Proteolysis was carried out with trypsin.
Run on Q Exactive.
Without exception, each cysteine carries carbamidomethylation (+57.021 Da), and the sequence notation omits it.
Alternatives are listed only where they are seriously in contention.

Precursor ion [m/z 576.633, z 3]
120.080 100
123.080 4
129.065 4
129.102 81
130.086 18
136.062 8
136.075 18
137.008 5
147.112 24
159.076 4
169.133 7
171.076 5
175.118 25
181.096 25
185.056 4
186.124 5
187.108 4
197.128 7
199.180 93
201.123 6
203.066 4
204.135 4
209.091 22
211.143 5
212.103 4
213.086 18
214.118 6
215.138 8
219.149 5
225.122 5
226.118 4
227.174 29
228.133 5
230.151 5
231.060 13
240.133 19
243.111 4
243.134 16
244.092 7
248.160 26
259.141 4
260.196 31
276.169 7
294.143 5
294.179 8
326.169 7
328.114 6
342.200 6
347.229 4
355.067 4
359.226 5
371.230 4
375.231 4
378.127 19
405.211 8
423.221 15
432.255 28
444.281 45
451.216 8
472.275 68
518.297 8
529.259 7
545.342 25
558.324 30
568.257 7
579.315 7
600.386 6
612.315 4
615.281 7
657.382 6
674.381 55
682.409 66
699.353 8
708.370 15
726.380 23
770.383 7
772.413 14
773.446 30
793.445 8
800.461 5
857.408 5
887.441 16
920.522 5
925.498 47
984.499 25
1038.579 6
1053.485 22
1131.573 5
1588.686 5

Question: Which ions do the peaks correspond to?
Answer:
147.112	y1
248.160	y2
347.229	y3
444.281	y4
558.324	y5
657.382	y6
772.413	y7
887.441	y8
984.499	y9
1131.573	y10
129.102	y1-H2O
130.086	y1-NH3
230.151	y2-H2O
209.091	b2-H2O
451.216	b4-H2O
579.315	b5-H2O
726.380	b6-H2O
1053.485	b9-H2O
328.114	internal PDD
371.230	internal LEK
405.211	internal EKF
518.297	internal LEKF
120.080	imm F

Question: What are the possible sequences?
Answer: EPLEKFPDDVNPVTK (confidence 0.99)

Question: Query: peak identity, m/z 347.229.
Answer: The ion at m/z 347.229 is y3, corresponding to the last 3 residues (VTK), charge 1+.

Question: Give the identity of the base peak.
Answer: The peak at m/z 120.080 is imm F: the immonium ion of phenylalanine.

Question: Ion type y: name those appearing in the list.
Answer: y1, y2, y3, y4, y5, y6, y7, y8, y9 and y10.

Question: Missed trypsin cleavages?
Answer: Missed sites: 1, after K5.